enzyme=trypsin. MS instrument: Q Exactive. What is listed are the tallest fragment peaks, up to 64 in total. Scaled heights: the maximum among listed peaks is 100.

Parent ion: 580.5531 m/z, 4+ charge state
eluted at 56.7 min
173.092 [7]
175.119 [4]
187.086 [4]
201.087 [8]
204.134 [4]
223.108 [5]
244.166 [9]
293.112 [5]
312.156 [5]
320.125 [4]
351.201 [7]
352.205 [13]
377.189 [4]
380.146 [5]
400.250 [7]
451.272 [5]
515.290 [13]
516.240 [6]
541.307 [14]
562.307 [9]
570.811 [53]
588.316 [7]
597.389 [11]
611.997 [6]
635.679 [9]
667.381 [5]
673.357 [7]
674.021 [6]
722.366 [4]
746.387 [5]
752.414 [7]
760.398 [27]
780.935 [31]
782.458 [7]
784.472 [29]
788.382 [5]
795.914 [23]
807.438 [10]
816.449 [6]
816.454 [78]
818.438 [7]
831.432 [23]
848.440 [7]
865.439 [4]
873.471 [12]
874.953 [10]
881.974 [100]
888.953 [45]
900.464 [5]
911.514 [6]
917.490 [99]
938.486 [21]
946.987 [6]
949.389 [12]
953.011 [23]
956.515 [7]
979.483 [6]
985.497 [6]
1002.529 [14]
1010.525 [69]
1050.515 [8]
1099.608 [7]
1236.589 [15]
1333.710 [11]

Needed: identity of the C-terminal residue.
K, lysine.

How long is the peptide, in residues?
Residue count: 22.

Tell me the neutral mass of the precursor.
Mass (neutral) 2318.183 Da, computed as (m/z − 1.00728) × 4.

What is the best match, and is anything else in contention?
AEVDAAMAARPHSIDGRVVEPK
Probability: 0.99
Alternatives: none found

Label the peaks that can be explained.
a2 = 173.09 | b2 = 201.09 | y2 = 244.17 | y10-H2O²⁺ = 541.31 | y16³⁺ = 588.32 | y17³⁺ = 612.00 | y18³⁺ = 635.68 | y19³⁺ = 674.02 | y14²⁺ = 780.94 | y7 = 784.47 | y15²⁺ = 816.45 | y16²⁺ = 881.97 | y17²⁺ = 917.49 | y18²⁺ = 953.01 | y19²⁺ = 1010.53 | y10 = 1099.61

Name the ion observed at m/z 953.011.
At m/z 953.011: y18²⁺, corresponding to the last 18 residues (AAMAARPHSIDGRVVEPK), charge 2+.

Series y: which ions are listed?
y2, y7, y10, y14, y15, y16, y17, y18 and y19.

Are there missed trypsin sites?
Missed after R17; count 1.

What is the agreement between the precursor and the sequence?
Calculation gives m/z 580.5523, hence an error of +1.4 ppm.